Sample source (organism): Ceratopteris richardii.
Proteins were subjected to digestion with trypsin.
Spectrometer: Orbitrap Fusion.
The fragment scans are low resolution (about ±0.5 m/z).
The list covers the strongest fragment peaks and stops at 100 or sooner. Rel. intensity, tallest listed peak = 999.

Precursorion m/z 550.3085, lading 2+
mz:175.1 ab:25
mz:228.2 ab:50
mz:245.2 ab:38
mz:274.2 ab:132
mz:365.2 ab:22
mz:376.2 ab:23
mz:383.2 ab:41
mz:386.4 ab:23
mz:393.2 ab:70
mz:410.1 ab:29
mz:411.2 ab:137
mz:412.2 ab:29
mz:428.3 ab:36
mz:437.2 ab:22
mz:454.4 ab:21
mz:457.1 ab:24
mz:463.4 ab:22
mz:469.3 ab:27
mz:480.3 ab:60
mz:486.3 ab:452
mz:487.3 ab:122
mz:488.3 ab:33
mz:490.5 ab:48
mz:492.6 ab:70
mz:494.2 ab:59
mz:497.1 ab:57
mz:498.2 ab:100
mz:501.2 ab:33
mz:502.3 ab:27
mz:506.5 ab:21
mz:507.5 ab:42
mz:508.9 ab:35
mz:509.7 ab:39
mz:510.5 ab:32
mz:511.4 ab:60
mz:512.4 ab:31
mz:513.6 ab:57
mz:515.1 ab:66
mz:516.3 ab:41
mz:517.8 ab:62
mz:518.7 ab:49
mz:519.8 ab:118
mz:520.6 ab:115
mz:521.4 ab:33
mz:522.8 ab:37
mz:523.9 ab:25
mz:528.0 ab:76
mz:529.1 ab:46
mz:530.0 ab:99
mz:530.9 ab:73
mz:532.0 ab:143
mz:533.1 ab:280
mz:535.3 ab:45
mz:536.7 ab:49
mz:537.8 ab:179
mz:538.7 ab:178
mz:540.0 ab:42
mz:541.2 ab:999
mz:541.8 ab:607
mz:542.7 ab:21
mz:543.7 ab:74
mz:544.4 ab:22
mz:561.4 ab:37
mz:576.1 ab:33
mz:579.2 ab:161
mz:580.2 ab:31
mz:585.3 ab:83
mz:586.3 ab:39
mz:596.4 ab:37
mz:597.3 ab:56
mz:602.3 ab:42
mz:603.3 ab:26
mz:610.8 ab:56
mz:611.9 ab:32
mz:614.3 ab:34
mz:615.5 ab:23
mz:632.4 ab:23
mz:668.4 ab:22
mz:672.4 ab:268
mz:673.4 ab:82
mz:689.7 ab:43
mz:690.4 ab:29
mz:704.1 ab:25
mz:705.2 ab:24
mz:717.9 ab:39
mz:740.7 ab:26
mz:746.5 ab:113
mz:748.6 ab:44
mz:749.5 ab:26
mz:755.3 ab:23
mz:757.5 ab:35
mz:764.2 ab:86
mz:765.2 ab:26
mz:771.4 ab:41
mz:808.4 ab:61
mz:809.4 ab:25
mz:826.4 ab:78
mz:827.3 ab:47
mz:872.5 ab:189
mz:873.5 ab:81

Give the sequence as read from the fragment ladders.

For precursor m/z 550.3085 and charge 2+: neutral mass 1098.602 Da.

The y series is read from the C-terminus and starts from water plus a proton (19.018):
y1 175.1: +156.1 = R
y2 274.2: +99.1 = V
y4 486.3: +212.1 = maybe D + P, or L/I + V; order not shown
y5 585.3: +99.0 = V
y6 672.4: +87.1 = S
y7 771.4: +99.0 = V
y8 872.5: +101.1 = T
Remainder from the last y ion to MH+: 227.1 = maybe A + R, or K/Q + V, or L/I + N; order not shown

b ladder, starting at 1.007 for a proton, read from the N-terminus:
b2 228.2: +227.2 = maybe A + R, or K/Q + V, or L/I + N; order not shown
b4 428.3: +200.1 = maybe A + E, or L/I + S, or T + V; order not shown
b? 614.3: +186.0 = maybe W, or A + D, or E + G, or S + V; order not shown
b? 826.4: +212.1 = maybe D + P, or L/I + V; order not shown
What remains between the final b ion and the whole peptide (MH+, less water)? 255.2 = maybe R + V; order not shown

Result: <227.2>TVSV<212.1>VR, incomplete where a mass is shown.

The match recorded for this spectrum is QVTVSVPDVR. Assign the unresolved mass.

QV weighs 227.127, for the gap of 227.2.
PD weighs 212.080, for the gap of 212.1.
The peptide's calculated mass is 1098.603 Da.

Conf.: 99%
Marked peaks:
  175.1 y1
  228.2 b2
  274.2 y2
  411.2 b4-NH3
  412.2 b4-NH3 isotope
  428.3 b4
  469.3 y4-NH3
  486.3 y4
  487.3 y4 isotope
  498.2 b5-NH3
  541.2 prec-H2O 2+
  585.3 y5
  596.4 b6-H2O
  597.3 b6-NH3
  614.3 b6
  672.4 y6
  673.4 y6 isotope
  771.4 y7
  808.4 b8-H2O
  826.4 b8
  827.3 b8 isotope
  872.5 y8
  873.5 y8 isotope